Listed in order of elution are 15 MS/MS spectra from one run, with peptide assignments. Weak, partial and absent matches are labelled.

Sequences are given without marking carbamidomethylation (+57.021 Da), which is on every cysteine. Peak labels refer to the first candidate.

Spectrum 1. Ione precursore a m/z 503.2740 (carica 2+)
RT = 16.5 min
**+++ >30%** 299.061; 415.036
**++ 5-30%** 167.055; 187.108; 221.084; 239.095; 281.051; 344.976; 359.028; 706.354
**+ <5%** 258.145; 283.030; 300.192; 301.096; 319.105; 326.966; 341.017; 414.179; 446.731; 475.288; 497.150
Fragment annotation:
mz,ion
706.354,y6
446.731,y8^2+
300.192,b3
258.145,y2-NH3
Top hit: LVSCTLGQK
Probability correct: 90%
Theoretical neutral mass: 1004.5325 Da | Precursor error: +1.0 ppm | Backbone bonds with an ion: 2 of 8 | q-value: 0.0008

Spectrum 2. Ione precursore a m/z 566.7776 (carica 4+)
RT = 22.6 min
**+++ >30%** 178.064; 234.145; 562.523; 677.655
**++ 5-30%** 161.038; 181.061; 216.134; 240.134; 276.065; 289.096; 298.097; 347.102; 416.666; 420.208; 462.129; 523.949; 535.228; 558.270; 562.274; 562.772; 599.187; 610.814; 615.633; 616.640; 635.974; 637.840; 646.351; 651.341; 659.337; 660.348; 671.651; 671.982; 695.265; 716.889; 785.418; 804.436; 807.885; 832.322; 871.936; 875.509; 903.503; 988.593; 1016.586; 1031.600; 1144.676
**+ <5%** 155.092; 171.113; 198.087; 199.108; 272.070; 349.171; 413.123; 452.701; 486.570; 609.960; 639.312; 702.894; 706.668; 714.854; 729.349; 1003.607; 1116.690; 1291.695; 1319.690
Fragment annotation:
mz,ion
234.145,y2
349.171,y3
420.208,y4
695.265,y6
832.322,y7
416.666,y7^2+
616.640,y17^3+
659.337,y18^3+
289.096,b2
610.814,b11^2+
1319.690,b12
660.348,b12^2+
716.889,b13^2+
785.418,b14^2+
523.949,b14^3+
615.633,b16^3+
639.312,b17^3+
677.655,b18^3+
706.668,b19^3+
216.134,y2-H2O
272.070,b2-NH3
651.341,b12-H2O^2+
1291.695,a12
562.274,precursor-H2O^4+
562.523,precursor-NH3^4+
276.065,int CD
298.097,int HC
347.102,int CDA
413.123,int HCD
462.129,int CDAD
562.772,precursor-NH3^4+ isotope
Top hit: CQKGFVLRGSSVIHCDADSK
Probability correct: 99%
Theoretical neutral mass: 2263.0838 Da | Precursor error: -1.1 ppm | Backbone bonds with an ion: 10 of 19 | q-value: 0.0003

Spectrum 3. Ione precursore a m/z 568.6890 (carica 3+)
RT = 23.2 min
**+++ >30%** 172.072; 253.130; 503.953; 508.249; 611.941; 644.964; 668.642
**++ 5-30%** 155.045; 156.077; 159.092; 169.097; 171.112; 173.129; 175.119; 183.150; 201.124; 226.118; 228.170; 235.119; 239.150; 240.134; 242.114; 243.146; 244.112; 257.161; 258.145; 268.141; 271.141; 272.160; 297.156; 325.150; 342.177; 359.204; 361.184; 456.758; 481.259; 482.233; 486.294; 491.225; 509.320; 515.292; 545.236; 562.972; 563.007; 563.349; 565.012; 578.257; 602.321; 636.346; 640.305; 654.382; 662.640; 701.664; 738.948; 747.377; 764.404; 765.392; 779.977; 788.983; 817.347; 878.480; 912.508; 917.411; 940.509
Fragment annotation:
mz,ion
738.948,y12^2+
228.170,b2
257.161,y2-H2O
258.145,y2-NH3
779.977,y13-NH3^2+
563.007,precursor-NH3^3+
Top hit: KVIEKVQHIQLLQK
Probability correct: 60%
Lower-ranked matches: other - 40%

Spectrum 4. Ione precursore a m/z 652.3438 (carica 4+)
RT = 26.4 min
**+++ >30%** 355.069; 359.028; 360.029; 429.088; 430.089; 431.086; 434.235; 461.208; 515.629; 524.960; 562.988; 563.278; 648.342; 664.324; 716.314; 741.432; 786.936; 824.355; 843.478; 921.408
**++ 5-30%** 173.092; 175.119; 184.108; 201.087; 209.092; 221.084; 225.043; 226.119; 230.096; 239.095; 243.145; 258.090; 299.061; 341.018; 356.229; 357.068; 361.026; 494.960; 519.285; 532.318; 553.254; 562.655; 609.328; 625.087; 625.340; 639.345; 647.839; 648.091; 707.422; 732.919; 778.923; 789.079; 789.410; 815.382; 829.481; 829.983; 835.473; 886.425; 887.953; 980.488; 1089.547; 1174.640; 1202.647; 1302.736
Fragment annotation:
mz,ion
175.119,y1
434.235,y4
563.278,y5
664.324,y6
824.355,y7
921.408,y8
461.208,y8^2+
887.953,y15^2+
980.488,y17^2+
243.145,b2
356.229,b3
786.936,b13^2+
524.960,b13^3+
843.478,b14^2+
562.655,b14^3+
226.119,b2-NH3
647.839,precursor-H2O^4+
648.091,precursor-NH3^4+
230.096,int PC-CO
258.090,int PC
562.988,b14^3+ isotope
648.342,precursor-NH3^4+ isotope
Top hit: NKLKYGQTIRPICLPCTEGTTR
Probability correct: 99%
Theoretical neutral mass: 2605.3469 Da | Precursor error: -0.3 ppm | Backbone bonds with an ion: 11 of 21 | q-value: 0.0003

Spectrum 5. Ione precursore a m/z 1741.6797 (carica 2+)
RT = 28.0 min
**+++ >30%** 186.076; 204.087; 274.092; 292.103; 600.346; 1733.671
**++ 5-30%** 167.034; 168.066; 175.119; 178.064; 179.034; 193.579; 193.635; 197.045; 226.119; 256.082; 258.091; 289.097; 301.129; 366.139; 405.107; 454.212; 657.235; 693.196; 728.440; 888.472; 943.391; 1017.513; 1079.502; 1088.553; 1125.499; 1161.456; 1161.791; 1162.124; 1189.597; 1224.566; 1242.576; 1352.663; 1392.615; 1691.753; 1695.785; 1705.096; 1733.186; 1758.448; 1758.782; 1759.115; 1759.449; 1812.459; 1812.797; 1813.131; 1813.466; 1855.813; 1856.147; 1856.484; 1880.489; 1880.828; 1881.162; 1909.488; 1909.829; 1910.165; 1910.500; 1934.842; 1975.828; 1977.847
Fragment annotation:
mz,ion
175.119,y1
600.346,y5
728.440,y6
888.472,y7
1017.513,y8
1088.553,y9
1189.597,y10
1352.663,y11
1975.828,y16
289.097,b2
693.196,b5
Top hit: CQCDELCSYYQSCCTDYTAECKPQVTR
Probability correct: 90%
Theoretical neutral mass: 3481.3448 Da | Precursor error: +0.0 ppm | Backbone bonds with an ion: 11 of 26 | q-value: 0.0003

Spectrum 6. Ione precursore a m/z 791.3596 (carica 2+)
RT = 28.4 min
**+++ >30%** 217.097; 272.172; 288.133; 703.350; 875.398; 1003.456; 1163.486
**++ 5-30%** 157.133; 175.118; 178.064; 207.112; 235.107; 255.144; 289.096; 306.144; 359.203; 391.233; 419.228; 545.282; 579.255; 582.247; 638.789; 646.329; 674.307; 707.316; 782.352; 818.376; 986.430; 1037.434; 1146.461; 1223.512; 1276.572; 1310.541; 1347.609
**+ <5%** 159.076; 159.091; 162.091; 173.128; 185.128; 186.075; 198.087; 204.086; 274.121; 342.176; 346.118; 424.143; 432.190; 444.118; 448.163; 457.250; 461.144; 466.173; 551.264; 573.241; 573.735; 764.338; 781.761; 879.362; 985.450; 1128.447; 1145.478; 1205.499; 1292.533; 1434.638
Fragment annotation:
mz,ion
175.118,y1
272.172,y2
359.203,y3
545.282,y4
646.329,y5
703.350,y6
818.376,y7
875.398,y8
1003.456,y9
1163.486,y10
582.247,y10^2+
1276.572,y11
638.789,y11^2+
1347.609,y12
674.307,y12^2+
1434.638,y13
235.107,b2
306.144,b3
419.228,b4
579.255,b5
707.316,b6
764.338,b7
879.362,b8
1037.434,b10
1223.512,b11
1310.541,b12
255.144,y2-NH3
342.176,y3-NH3
985.450,y9-H2O
986.430,y9-NH3
1145.478,y10-H2O
1146.461,y10-NH3
573.241,y10-H2O^2+
573.735,y10-NH3^2+
217.097,b2-H2O
288.133,b3-H2O
1205.499,b11-H2O
1292.533,b12-H2O
207.112,a2
391.233,a4
551.264,a5
782.352,precursor-H2O^2+
157.133,int AI-CO
159.076,int SA
185.128,int AI
274.121,int IC
289.096,int CQ
346.118,int CQG
432.190,int SAIC
461.144,int CQGD
159.091,immonium W
Top hit: FSAICQGDGTWSPR
Probability correct: 99%
Theoretical neutral mass: 1580.7042 Da | Precursor error: +0.3 ppm | Backbone bonds with an ion: 13 of 13 | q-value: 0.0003

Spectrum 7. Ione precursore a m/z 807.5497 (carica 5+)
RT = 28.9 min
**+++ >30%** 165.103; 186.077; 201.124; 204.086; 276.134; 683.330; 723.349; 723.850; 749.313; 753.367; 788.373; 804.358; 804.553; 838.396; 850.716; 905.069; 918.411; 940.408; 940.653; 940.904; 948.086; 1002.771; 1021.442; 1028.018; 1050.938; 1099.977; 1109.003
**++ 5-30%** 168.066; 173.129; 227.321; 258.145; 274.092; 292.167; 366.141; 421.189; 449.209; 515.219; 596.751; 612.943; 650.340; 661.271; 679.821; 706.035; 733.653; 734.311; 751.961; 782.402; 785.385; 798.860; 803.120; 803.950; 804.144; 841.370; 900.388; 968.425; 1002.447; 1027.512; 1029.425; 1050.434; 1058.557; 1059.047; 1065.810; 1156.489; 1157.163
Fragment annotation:
mz,ion
749.313,y6
679.821,y11^2+
723.349,y12^2+
838.396,y14^2+
918.411,y15^2+
850.716,y22^3+
905.069,y23^3+
948.086,y24^3+
1002.447,y25^3+
1021.442,y26^3+
1156.489,y29^3+
276.134,b2
841.370,b6
421.189,b6^2+
1029.425,b8
515.219,b8^2+
596.751,b9^2+
661.271,b10^2+
1050.434,b17^2+
1099.977,b18^2+
733.653,b18^3+
1157.163,b29^3+
258.145,y2-H2O
803.950,precursor-H2O^5+
804.144,precursor-NH3^5+
723.850,y12^2+ isotope
1050.938,b17^2+ isotope
Top hit: FQYKCNMGYEYSERGDAVCTESGWRPLPSCEEK
Probability correct: 90%
Theoretical neutral mass: 4032.7175 Da | Precursor error: -1.3 ppm | Backbone bonds with an ion: 15 of 32 | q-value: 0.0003

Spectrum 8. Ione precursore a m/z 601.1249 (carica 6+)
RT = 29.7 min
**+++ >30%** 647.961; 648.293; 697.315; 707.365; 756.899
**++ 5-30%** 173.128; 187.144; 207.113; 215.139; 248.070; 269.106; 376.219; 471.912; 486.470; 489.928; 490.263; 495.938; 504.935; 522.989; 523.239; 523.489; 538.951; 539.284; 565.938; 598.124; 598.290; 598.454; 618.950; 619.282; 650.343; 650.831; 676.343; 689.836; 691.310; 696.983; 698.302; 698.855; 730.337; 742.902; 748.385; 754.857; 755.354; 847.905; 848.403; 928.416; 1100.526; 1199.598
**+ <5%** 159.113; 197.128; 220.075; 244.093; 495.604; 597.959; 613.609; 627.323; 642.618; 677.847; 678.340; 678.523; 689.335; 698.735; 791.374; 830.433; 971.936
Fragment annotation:
mz,ion
376.219,y3
539.284,y4
676.343,y5
689.335,y11^2+
754.857,y12^2+
847.905,y14^2+
618.950,y15^3+
647.961,y16^3+
696.983,y17^3+
215.139,b2
650.343,b11^2+
707.365,b12^2+
471.912,b12^3+
756.899,b13^2+
504.935,b13^3+
830.433,b14^2+
197.128,b2-H2O
698.855,b12-NH3^2+
748.385,b13-NH3^2+
187.144,a2
597.959,precursor-H2O^6+
598.124,precursor-NH3^6+
220.075,int SC-CO
248.070,int SC
269.106,int MH
598.290,precursor-NH3^6+ isotope
598.454,precursor-NH3^6+ 2nd isotope
619.282,y15^3+ isotope
648.293,y16^3+ isotope
689.836,y11^2+ isotope
697.315,y17^3+ isotope
755.354,y12^2+ isotope
848.403,y14^2+ isotope
Top hit: LTVDKSRWQQGNVFSCSVMHEALHNHYTQK picked at isotope +1
Probability correct: 90%
Theoretical neutral mass: 3599.7150 Da | Backbone bonds with an ion: 12 of 29

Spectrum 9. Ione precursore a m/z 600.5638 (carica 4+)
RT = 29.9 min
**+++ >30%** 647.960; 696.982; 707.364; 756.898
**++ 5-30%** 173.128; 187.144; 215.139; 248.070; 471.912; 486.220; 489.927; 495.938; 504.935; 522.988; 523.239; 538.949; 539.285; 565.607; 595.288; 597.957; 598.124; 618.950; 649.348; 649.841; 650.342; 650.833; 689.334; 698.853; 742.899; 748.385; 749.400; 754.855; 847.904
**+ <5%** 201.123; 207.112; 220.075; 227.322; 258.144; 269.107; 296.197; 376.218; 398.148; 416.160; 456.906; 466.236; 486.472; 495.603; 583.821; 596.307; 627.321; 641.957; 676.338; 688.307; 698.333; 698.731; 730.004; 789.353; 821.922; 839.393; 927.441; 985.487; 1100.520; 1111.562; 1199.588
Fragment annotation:
mz,ion
583.821,y10^2+
649.348,y11^2+
749.400,y13^2+
688.307,b6
789.353,b7
985.487,b18^2+
596.307,precursor-NH3^4+
Top hit: MRPSTDTITVMVENSHGLRVR
Probability correct: 90%
Theoretical neutral mass: 2398.2209 Da | Precursor error: +2.1 ppm | Backbone bonds with an ion: 6 of 20 | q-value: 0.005
Further peaks fit a co-eluting peptide: LTVDKSRWQQGNVFSCSVMHEALHNHYTQK/6 at m/z 600.96, with b2 215.139, y3 376.218, y4 539.285, y5 676.338, y7 927.441, y9 1111.562

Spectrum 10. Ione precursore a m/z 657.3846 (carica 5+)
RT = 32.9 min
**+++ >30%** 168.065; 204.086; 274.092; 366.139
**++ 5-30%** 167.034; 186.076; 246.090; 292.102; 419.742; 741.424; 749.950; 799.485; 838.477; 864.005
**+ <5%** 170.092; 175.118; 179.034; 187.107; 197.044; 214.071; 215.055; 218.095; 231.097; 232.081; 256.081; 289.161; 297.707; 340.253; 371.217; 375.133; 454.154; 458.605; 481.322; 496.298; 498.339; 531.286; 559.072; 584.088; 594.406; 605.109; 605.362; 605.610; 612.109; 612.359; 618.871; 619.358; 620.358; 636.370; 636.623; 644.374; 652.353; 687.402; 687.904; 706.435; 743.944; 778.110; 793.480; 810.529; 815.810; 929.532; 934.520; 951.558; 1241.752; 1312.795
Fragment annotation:
mz,ion
175.118,y1
289.161,y2
531.286,y4
644.374,y5
741.424,y6
371.217,y6^2+
838.477,y7
419.742,y7^2+
951.558,y8
481.322,b4
594.406,b5
297.707,b5^2+
618.871,b12^2+
687.402,b13^2+
458.605,b13^3+
743.944,b14^2+
496.298,b14^3+
793.480,b15^2+
778.110,b22^3+
815.810,b23^3+
929.532,b18-NH3^2+
687.904,b13^2+ isotope
Top hit: RPVKLLSGGNTLHLVSTTKTEVIPPLIENR
Probability correct: 90%
Theoretical neutral mass: 3281.8823 Da | Precursor error: +1.3 ppm | Backbone bonds with an ion: 13 of 29 | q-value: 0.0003
Further peaks fit a co-eluting peptide: NMEVSVATTTKAQIPILR/3 at m/z 658.04, with b2 246.090, b3 375.133, y4 498.339, y11 1241.752, y12 1312.795

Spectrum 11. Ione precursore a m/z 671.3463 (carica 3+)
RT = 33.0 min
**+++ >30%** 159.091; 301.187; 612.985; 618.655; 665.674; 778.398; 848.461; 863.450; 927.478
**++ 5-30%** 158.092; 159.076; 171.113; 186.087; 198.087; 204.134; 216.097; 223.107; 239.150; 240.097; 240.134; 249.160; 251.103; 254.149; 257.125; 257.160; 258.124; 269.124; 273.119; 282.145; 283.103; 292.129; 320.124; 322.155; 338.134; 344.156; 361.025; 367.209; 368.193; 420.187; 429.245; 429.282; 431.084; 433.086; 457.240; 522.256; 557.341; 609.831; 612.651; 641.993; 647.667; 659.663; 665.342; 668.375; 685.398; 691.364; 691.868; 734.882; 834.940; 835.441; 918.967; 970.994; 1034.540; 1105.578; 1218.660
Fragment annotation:
mz,ion
204.134,y2
301.187,y3
429.282,y4
557.341,y5
685.398,y6
848.461,y7
1034.540,y8
1105.578,y9
1218.660,y10
609.831,y10^2+
691.364,y11^2+
734.882,y12^2+
778.398,y13^2+
834.940,y14^2+
863.450,y15^2+
927.478,y16^2+
618.655,y16^3+
970.994,y17^2+
647.667,y17^3+
159.076,b2
344.156,b4
457.240,b5
668.375,y6-NH3
918.967,y16-NH3^2+
269.124,b3-H2O
429.245,a5
665.342,precursor-H2O^3+
665.674,precursor-NH3^3+
158.092,int QG-CO
171.113,int GI
186.087,int QG
198.087,int SQ-H2O
216.097,int SQ
223.107,int SY-CO
251.103,int SY
257.125,int QQ
257.160,int QK
258.124,int AW
273.119,int SQG
292.129,int YQ
320.124,int SSY-H2O
338.134,int SSY
420.187,int YQQ
159.091,immonium W
691.868,y11^2+ isotope
835.441,y14^2+ isotope
Top hit: ASQGISSYLAWYQQKPGK
Probability correct: 99%
Theoretical neutral mass: 2011.0163 Da | Precursor error: +0.4 ppm | Backbone bonds with an ion: 16 of 17 | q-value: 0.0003

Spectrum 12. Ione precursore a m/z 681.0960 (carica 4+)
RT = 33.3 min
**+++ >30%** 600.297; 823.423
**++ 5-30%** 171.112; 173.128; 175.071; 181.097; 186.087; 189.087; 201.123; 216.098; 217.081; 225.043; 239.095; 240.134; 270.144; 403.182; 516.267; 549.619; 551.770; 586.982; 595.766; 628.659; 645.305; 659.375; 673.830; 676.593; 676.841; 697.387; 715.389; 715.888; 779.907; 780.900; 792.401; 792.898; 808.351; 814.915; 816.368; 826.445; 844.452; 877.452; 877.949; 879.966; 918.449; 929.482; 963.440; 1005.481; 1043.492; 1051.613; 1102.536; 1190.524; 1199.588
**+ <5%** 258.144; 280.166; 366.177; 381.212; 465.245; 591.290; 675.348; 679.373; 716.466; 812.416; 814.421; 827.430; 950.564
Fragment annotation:
mz,ion
716.466,y6
950.564,y8
1051.613,y9
715.389,y12^2+
779.907,y13^2+
823.423,y14^2+
879.966,y15^2+
586.982,y15^3+
175.071,b2
403.182,b4
516.267,b5
645.305,b6
816.368,b8
963.440,b9
201.123,y2-NH3
814.421,y14-H2O^2+
814.915,y14-NH3^2+
270.144,b3-H2O
676.593,precursor-H2O^4+
676.841,precursor-NH3^4+
715.888,y12^2+ isotope
Top hit: SSIDIENGFISESQYTYALKEKAK
Probability correct: 99%
Theoretical neutral mass: 2720.3545 Da | Precursor error: +0.1 ppm | Backbone bonds with an ion: 12 of 23 | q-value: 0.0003
Further peaks fit a co-eluting peptide: ANPTVTLFPPSSEELQANK/3 at m/z 681.68, with b2 186.087, b7 697.387, b8 844.452, y8 918.449, y9 1005.481, y10 1102.536, y11 1199.588

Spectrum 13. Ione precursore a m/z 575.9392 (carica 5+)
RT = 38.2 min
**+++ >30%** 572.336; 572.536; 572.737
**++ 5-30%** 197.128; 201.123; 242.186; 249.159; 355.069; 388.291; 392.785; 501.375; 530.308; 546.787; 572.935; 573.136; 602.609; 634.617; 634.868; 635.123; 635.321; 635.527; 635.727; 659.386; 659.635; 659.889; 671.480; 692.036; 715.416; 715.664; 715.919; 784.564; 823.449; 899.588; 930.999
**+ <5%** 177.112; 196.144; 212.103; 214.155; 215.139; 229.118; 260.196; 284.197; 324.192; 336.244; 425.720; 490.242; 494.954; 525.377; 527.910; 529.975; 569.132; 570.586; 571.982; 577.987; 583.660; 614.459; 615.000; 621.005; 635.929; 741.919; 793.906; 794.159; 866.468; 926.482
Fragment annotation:
mz,ion
260.196,y2
388.291,y3
501.375,y4
614.459,y5
671.480,y6
336.244,y6^2+
784.564,y7
392.785,y7^2+
899.588,y8
529.975,y14^3+
242.186,y2-H2O
324.192,b3-NH3
823.449,b7-NH3
741.919,b13-NH3^2+
866.468,b15-H2O^2+
930.999,b16-NH3^2+
214.155,a2
572.336,precursor-H2O^5+
572.536,precursor-NH3^5+
284.197,int IGL
572.737,precursor-NH3^5+ isotope
572.935,precursor-NH3^5+ 2nd isotope
573.136,precursor-NH3^5+ 3rd isotope
Top hit: QLVEIEKVVLHPNYSQVDIGLIKLK
Probability correct: 90%
Theoretical neutral mass: 2874.6583 Da | Precursor error: +0.5 ppm | Backbone bonds with an ion: 8 of 24 | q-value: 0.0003

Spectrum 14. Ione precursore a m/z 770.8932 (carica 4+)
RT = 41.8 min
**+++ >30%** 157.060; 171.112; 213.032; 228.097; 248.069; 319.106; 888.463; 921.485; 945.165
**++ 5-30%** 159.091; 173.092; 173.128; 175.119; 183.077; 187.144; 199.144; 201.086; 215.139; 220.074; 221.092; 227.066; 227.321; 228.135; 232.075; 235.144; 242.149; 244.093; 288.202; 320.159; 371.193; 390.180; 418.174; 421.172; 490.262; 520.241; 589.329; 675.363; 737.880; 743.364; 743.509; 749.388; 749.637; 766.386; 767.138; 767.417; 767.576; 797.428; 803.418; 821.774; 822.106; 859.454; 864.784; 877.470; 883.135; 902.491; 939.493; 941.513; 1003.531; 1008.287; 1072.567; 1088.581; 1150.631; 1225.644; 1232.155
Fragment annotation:
mz,ion
675.363,y6
803.418,y7
902.491,y8
1088.581,y9
1225.644,y10
877.470,y15^2+
941.513,y16^2+
1072.567,y18^2+
1150.631,y20^2+
767.417,y20^3+
1232.155,y21^2+
821.774,y21^3+
864.784,y22^3+
888.463,y23^3+
921.485,y24^3+
945.165,y25^3+
248.069,b2
319.106,b3
418.174,b4
244.093,y2-H2O
220.074,a2
390.180,a4
766.386,precursor-H2O^4+
171.112,int AV
173.092,int AE-CO
183.077,int AE-H2O
187.144,int TI-CO
201.086,int AE
215.139,int TI
221.092,int YG
228.135,int VQ
232.075,int CA
242.149,int IQ
320.159,int YGV
371.193,int AVAE
421.172,int AEYG
159.091,immonium W
822.106,y21^3+ isotope
Top hit: SCAVAEYGVYVKVTSIQHWVQKTIAEN
Probability correct: 99%
Theoretical neutral mass: 3079.5437 Da | Precursor error: -0.0 ppm | Backbone bonds with an ion: 14 of 26 | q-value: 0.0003

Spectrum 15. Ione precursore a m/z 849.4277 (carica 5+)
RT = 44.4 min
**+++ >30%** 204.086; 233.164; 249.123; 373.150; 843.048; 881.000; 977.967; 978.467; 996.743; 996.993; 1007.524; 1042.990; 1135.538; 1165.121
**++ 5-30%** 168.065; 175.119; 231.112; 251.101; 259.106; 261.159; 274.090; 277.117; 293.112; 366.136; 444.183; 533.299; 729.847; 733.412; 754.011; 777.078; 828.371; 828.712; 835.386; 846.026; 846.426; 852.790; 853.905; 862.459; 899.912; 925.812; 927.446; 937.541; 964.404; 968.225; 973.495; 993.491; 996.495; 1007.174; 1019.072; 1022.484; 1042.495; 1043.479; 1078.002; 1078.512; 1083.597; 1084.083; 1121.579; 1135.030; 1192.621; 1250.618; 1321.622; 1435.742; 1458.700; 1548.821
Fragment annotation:
mz,ion
175.119,y1
533.299,y5
733.412,y7
862.459,y8
993.491,y9
1121.579,y10
1192.621,y11
1435.742,y13
1548.821,y14
881.000,y16^2+
937.541,y17^2+
1019.072,y18^2+
1083.597,y19^2+
1165.121,y20^2+
777.078,y20^3+
852.790,y23^3+
973.495,y27^3+
1007.174,y28^3+
261.159,b2
233.164,a2
846.026,precursor-NH3^5+
Top hit: FINDYGTHYITSGSMGGIYEYILVIDKAKMESLGITSR
Probability correct: 90%
Theoretical neutral mass: 4242.1017 Da | Precursor error: +0.1 ppm | Backbone bonds with an ion: 18 of 37 | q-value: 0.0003

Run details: Proteins digested either in solution (ISD) or by protein aggregation capture (PAC); optional plasma pretreatments coded SMSC and RPR; LC-MS/MS proteomics. Sample details: material: plasma. Digestion: trypsin. Fragmented using HCD.